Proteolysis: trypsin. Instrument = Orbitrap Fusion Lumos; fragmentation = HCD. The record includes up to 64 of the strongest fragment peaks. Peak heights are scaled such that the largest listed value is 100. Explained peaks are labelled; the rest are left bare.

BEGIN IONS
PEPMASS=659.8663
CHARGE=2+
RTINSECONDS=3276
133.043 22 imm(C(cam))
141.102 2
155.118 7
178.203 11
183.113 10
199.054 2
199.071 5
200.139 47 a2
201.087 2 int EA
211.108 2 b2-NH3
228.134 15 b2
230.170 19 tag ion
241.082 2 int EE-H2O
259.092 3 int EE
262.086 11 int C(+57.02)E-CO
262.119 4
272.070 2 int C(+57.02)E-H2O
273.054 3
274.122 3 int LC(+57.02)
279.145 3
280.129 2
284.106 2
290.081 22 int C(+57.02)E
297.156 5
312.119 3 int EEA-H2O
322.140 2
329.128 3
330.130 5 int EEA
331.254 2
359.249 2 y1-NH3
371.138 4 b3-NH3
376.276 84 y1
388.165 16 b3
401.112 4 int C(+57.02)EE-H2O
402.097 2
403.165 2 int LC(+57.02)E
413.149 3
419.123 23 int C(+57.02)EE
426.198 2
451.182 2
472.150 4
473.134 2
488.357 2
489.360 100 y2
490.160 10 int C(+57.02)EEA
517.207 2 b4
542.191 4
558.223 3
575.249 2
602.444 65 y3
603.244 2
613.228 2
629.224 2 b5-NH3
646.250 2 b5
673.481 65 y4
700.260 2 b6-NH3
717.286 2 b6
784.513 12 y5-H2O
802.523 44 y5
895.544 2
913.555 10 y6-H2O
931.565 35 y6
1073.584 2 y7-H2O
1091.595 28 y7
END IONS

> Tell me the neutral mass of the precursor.
By the relation M = (m/z − 1.00728) × 2, M is 1317.718 Da.

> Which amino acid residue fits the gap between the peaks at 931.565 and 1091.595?
The interval measures 160.030 and matches cysteine (C) with carbamidomethylation, residue mass 160.031.

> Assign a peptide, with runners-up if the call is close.
NLC(+57.02)EEALLK(+229.16), 0.99

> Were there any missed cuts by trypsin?
The peptide contains none.

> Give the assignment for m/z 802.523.
The signal at m/z 802.523 is annotated y5: the last 5 residues (EALLK), charge 1+.